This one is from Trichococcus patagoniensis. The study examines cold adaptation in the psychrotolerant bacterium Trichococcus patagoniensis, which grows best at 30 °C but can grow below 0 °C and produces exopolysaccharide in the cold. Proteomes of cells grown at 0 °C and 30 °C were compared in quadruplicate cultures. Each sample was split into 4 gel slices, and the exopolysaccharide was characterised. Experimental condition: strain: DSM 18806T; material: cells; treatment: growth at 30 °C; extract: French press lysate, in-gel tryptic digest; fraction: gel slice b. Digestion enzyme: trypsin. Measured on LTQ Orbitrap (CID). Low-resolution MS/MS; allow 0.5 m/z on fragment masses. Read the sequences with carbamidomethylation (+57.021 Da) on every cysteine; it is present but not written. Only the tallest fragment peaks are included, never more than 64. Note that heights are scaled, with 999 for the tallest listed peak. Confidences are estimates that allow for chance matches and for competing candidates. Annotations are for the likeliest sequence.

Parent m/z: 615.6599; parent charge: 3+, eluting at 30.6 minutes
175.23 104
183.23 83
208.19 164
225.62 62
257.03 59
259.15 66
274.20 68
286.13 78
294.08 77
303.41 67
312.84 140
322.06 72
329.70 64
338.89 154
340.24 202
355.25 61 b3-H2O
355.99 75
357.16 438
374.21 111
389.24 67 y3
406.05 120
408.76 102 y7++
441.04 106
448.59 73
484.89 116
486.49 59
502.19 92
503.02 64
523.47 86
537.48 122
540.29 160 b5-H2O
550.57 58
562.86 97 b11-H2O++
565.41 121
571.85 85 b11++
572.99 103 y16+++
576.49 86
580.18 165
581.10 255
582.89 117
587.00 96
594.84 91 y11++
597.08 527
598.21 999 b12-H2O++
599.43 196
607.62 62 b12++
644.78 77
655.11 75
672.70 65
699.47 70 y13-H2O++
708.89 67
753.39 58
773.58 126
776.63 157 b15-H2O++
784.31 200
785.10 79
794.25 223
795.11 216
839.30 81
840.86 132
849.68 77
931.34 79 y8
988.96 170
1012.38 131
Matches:
#1 EKDGQVSIGDLADKIEK [0.99]
Molecular formula: C78H133N21O30 | Calculated mass: 1843.9527 Da | Precursor error: +2.8 ppm | From protein: UDP-N-acetylmuramate--L-alanine ligase (murC, A0A2T5IQU9) | Organism: Trichococcus patagoniensis | Residues whose order the peaks leave open: K2-V6, S7-G9, D13-K14, I15-K17